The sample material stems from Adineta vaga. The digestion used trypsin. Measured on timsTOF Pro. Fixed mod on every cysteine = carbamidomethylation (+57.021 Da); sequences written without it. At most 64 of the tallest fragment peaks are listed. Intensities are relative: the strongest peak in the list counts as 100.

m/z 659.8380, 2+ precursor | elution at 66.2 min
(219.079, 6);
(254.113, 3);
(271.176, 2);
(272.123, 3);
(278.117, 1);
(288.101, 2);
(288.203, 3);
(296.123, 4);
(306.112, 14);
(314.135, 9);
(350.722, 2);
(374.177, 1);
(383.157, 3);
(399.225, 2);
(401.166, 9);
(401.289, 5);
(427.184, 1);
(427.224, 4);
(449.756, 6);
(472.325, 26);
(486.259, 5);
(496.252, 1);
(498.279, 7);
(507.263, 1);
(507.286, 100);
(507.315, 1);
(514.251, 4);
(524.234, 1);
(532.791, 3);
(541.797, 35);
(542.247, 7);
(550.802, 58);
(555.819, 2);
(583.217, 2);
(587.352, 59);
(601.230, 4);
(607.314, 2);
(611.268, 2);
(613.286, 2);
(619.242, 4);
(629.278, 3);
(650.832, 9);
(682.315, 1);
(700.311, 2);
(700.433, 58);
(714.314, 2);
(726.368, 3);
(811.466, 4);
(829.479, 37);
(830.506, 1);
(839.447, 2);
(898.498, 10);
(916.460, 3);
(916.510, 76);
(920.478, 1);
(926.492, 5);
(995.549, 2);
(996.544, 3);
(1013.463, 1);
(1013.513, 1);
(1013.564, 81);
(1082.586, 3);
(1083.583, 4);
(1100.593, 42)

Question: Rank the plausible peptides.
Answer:
1) SMSPSEIDALLR (secure)

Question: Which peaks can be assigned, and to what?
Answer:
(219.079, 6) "b2";
(254.113, 3) "int(SPS-H2O)";
(271.176, 2) "y2-NH3";
(272.123, 3) "int(SPS)";
(278.117, 1) "a3";
(288.101, 2) "b3-H2O";
(288.203, 3) "y2";
(296.123, 4) "int(PSE-H2O)";
(306.112, 14) "b3";
(314.135, 9) "int(PSE)";
(350.722, 2) "y6(2+)";
(374.177, 1) "unassigned";
(383.157, 3) "unassigned";
(399.225, 2) "unassigned";
(401.166, 9) "int(SPSE)";
(401.289, 5) "y3";
(427.184, 1) "unassigned";
(427.224, 4) "unassigned";
(449.756, 6) "y8-H2O(2+)";
(472.325, 26) "y4";
(486.259, 5) "unassigned";
(496.252, 1) "unassigned";
(498.279, 7) "y9-H2O(2+)";
(507.263, 1) "unassigned";
(507.286, 100) "y9(2+)";
(507.315, 1) "unassigned";
(514.251, 4) "unassigned";
(524.234, 1) "unassigned";
(532.791, 3) "unassigned";
(541.797, 35) "y10-H2O(2+)";
(542.247, 7) "int(PSEID)";
(550.802, 58) "y10(2+)";
(555.819, 2) "unassigned";
(583.217, 2) "unassigned";
(587.352, 59) "y5";
(601.230, 4) "b6-H2O";
(607.314, 2) "y11-H2O(2+)";
(611.268, 2) "unassigned";
(613.286, 2) "int(PSEIDA)";
(619.242, 4) "b6";
(629.278, 3) "unassigned";
(650.832, 9) "parent-H2O(2+)";
(682.315, 1) "unassigned";
(700.311, 2) "unassigned";
(700.433, 58) "y6";
(714.314, 2) "b7-H2O";
(726.368, 3) "unassigned";
(811.466, 4) "y7-H2O";
(829.479, 37) "y7";
(830.506, 1) "unassigned";
(839.447, 2) "unassigned";
(898.498, 10) "y8-H2O";
(916.460, 3) "unassigned";
(916.510, 76) "y8";
(920.478, 1) "unassigned";
(926.492, 5) "unassigned";
(995.549, 2) "y9-H2O";
(996.544, 3) "y9-NH3";
(1013.463, 1) "b10-H2O";
(1013.513, 1) "unassigned";
(1013.564, 81) "y9";
(1082.586, 3) "y10-H2O";
(1083.583, 4) "unassigned";
(1100.593, 42) "y10"